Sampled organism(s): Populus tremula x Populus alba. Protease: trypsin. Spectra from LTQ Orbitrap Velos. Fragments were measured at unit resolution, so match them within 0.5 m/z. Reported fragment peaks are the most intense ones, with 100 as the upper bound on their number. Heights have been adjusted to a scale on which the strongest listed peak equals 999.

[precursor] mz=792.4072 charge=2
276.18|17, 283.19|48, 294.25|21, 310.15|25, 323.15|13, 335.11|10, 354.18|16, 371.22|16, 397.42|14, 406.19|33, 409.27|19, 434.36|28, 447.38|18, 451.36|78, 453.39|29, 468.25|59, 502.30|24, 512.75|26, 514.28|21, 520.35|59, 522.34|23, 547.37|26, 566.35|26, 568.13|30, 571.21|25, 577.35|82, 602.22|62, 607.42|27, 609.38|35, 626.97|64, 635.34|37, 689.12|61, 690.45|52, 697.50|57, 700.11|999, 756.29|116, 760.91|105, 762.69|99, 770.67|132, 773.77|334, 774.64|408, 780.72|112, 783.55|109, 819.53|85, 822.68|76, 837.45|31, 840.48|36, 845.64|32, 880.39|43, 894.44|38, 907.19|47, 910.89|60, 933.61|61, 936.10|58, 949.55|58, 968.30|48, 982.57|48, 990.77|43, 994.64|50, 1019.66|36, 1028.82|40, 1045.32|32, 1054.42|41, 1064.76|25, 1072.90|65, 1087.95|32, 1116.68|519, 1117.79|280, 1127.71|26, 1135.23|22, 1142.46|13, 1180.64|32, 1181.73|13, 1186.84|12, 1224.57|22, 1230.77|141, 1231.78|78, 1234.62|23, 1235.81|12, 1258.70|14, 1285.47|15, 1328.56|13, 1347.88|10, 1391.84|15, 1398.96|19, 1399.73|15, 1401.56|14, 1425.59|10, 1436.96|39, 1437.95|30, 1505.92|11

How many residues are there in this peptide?
Its length is 15 residues.

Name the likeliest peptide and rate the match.
ANPANPSIELGPEFK (prob. 0.99)

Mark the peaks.
b3 (283.19); y2 (294.25); y3-NH3 (406.19); b5-NH3 (451.36); b5 (468.25); y4-H2O (502.30); y4 (520.35); b6-H2O (547.37); y5 (577.35); b7-NH3 (635.34); y6 (690.45); y13 2+ (700.11); precursor-H2O 2+ (783.55); y7 (819.53); b9 (894.44); y9 (1019.66); y10 (1116.68); y10 isotope (1117.79); y11 (1230.77); y11 isotope (1231.78)